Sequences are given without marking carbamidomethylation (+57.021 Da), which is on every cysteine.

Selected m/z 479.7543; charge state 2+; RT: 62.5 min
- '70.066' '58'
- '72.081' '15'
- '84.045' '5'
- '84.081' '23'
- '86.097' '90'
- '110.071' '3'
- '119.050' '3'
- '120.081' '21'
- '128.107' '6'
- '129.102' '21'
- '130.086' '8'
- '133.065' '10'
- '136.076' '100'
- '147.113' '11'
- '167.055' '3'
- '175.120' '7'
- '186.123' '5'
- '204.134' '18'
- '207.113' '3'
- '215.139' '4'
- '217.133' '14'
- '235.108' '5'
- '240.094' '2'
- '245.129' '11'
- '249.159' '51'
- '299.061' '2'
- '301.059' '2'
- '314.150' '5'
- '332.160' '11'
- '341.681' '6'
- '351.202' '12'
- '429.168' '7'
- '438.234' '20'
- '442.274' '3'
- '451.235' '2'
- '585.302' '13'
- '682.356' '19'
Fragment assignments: 147.113 -> y1 | 204.134 -> y2 | 351.202 -> y3 | 438.234 -> y4 | 585.302 -> y5 | 682.356 -> y6 | 341.681 -> y6++ | 129.102 -> y1-H2O | 130.086 -> y1-NH3 | 186.123 -> y2-H2O | 249.159 -> a2 | 207.113 -> int. FS-CO | 217.133 -> int. PF-CO | 235.108 -> int. FS | 245.129 -> int. PF | 314.150 -> int. PFS-H2O | 332.160 -> int. PFS | 70.066 -> Imm-P | 84.081 -> Imm-K-NH3 | 86.097 -> Imm-L/I | 120.081 -> Imm-F | 136.076 -> Imm-Y
Suggested sequence: YIPFSFGK
Certainty: 99%
Elemental formula: C49H67N9O11; Monoisotopic mass: 957.4960 Da; Precursor error: -2.0 ppm; Explained intensity: 87%; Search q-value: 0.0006; Protein match: Protein RER1A (RER1A, O48670); Protein positions: 170-177; Protein's organism: Arabidopsis thaliana; Neutral mass: 957.494 Da; Residues the ladder does not order: Y1-I2

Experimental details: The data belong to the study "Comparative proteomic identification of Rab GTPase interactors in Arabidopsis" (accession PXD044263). This one is from Arabidopsis thaliana. The sample: strain: Col-0; material: roots; treatment: naphthyl acetic acid; dose: 5 µM; time: 3 days after treatment (17 days growth); medium: 0.3x Murashige and Skoog, 1% sucrose, liquid; extract: anti-GFP co-immunoprecipitation of crosslinked microsomes. Protein digestion was performed with trypsin. These spectra were measured on Q Exactive.